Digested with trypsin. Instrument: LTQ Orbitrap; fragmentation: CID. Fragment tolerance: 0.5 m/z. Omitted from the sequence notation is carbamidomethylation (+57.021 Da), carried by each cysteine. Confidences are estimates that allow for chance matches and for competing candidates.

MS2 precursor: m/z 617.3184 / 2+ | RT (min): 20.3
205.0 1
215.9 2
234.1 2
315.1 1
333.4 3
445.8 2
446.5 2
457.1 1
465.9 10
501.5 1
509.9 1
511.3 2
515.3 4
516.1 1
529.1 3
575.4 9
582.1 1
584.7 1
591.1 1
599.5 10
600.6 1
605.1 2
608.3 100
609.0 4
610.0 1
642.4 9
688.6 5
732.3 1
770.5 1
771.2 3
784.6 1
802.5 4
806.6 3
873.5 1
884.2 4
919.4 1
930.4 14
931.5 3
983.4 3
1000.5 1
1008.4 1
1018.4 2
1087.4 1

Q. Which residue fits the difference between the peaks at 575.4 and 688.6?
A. A difference of 113.2 is observed; it matches leucine or isoleucine (L/I), residue mass 113.1.

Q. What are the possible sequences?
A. QSSENIEIVSK [99%]

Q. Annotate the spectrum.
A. 608.3 = prec-H2O 2+; 642.4 = b6-NH3; 575.4 = y5; 688.6 = y6; 802.5 = y7; 333.4 = y3; 983.4 = b9-NH3; 771.2 = b7-NH3; 529.1 = b5-NH3; 446.5 = y4; 234.1 = y2

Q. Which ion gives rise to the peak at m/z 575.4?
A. For m/z 575.4, the assignment is y5: the last 5 residues (EIVSK), charge 1+.

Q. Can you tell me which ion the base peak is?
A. m/z 608.3 = prec-H2O 2+; the whole peptide after loss of water.

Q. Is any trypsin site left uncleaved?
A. No, none.